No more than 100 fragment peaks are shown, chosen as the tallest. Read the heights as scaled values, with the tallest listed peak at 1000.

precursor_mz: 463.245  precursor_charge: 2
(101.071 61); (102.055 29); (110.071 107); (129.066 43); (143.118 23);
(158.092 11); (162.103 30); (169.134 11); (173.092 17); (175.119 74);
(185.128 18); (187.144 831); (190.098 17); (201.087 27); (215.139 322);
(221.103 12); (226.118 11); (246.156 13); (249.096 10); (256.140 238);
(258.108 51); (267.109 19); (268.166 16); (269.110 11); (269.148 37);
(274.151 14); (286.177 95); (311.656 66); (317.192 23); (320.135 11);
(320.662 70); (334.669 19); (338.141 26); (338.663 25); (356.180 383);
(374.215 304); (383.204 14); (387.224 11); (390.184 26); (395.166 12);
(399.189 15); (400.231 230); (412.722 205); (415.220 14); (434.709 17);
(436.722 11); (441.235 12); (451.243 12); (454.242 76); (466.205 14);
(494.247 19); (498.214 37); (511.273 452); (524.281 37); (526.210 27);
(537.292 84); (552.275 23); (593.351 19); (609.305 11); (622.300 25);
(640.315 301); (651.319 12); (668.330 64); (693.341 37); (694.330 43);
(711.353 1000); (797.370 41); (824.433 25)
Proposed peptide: TLAEHGAAR
Est. probability: 0.99
Next best: none found
Chemical formula: C38H64N14O13 | Calculated mass: 924.4777 Da | Cleavages seen: 8 of 8 | Species: Akkermansia muciniphila | Order not fixed by the main ion series: none
Labelled peaks:
mz,ion
175.119,y1
246.156,y2
317.192,y3
374.215,y4
511.273,y5
256.140,y5^2
640.315,y6
320.662,y6^2
711.353,y7
356.180,y7^2
824.433,y8
412.722,y8^2
215.139,b2
286.177,b3
415.220,b4
552.275,b5
609.305,b6
158.092,y1-17
494.247,y5-17
622.300,y6-18
311.656,y6-18^2
693.341,y7-18
694.330,y7-17
268.166,b3-18
187.144,a2
387.224,a4
524.281,a5
454.242,prec-18^2
173.092,internal-AE-28
185.128,internal-LA
201.087,internal-AE
267.109,internal-EH
395.166,internal-AEHG
102.055,imm. E
110.071,imm. H
Likely interfering peptide: GAEMHPQR, 2+, precursor 463.22. Ions: b2 129.066, b3 258.108, y3 400.231, b5 526.210, y4 537.292, y5 668.330, y6 797.370

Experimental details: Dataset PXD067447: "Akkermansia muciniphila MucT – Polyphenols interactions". organism=Akkermansia muciniphila ATCC BAA-835. Sample conditions: strain: MucT (ATCC BAA-835); material: cells; medium: basal medium; treatment: vehicle control; time: 12 h. The enzyme used for digestion was trypsin. The instrument in this experiment was Orbitrap Exploris 480; ions were fragmented by HCD.